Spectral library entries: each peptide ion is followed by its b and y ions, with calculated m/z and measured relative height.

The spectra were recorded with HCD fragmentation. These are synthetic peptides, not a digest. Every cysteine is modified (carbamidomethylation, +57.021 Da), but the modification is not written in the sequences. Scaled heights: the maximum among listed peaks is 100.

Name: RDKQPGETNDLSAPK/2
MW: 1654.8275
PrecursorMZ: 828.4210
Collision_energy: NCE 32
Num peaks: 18
147.113 9 y_1
244.166 100 y_2
272.135 5 b_2
315.203 18 y_3
402.235 14 y_4
515.319 18 y_5
528.289 18 b_4
571.265 9 b_10^2
627.807 5 b_11^2
671.323 5 b_12^2
692.857 5 y_13^2
706.842 9 b_13^2
811.406 9 b_7
1128.553 9 y_11
1141.523 23 b_10
1254.607 5 b_11
1384.707 32 y_13
1412.676 50 b_13

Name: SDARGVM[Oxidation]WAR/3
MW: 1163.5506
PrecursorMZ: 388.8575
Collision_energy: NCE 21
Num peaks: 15
175.119 3 y_1
203.066 16 b_2
246.156 7 y_2
290.139 8 y_4^2
293.651 4 b_6^2
367.169 6 b_7^2
432.235 36 y_3
446.235 6 y_7^2
481.753 100 y_8^2
487.226 2 b_5
539.267 49 y_9^2
579.271 13 y_4
586.294 15 b_6
733.330 3 b_7
735.361 1 y_6

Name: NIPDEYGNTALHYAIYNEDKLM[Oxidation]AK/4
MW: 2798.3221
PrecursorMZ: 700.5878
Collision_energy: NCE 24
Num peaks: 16
228.134 21 b_2
656.334 3 y_11^2
690.010 3 y_18^3
737.866 2 y_12^2
744.365 3 y_19^3
787.379 3 y_20^3
806.395 3 y_13^2
825.721 3 y_21^3
858.072 100 y_22^3
898.456 2 y_15^2
964.477 2 y_8
1034.512 5 y_18^2
1116.044 3 y_19^2
1127.540 2 y_9
1180.565 3 y_20^2
1238.078 2 y_21^2

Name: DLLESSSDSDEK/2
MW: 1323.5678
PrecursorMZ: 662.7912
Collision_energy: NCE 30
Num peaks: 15
147.113 8 y_1
229.118 94 b_2
276.155 11 y_2
342.202 24 b_3
391.182 4 y_3
471.245 5 b_4
478.214 14 y_4
548.736 3 y_10^2
593.241 5 y_5
645.309 5 b_6
680.273 17 y_6
767.305 25 y_7
854.337 100 y_8
983.380 78 y_9
1096.464 33 y_10